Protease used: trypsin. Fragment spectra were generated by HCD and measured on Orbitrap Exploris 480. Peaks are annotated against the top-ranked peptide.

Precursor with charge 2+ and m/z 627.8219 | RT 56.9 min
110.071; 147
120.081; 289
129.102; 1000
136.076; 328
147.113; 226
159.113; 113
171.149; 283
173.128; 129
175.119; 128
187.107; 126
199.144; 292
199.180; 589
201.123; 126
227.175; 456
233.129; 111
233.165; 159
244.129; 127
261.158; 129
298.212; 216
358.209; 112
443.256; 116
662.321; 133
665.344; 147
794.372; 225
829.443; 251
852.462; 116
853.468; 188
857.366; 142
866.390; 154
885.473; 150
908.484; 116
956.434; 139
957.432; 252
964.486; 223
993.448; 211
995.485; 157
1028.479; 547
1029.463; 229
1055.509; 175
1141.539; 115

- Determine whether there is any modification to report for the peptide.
  Yes, the following: oxidation on M8.

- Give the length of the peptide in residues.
  11 residues in total.

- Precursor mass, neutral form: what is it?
  1253.629 Da, calculated as (m/z − 1.00728) × 2.

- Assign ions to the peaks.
  129.10 = y1-H2O; 136.08 = immonium Y; 147.11 = y1; 199.18 = a2; 227.18 = b2; 244.13 = y2-NH3; 261.16 = y2; 298.21 = b3; 794.37 = y7; 957.43 = y8; 1028.48 = y9

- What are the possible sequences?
  1. ILAYSGLM[Oxidation]ENK | 99%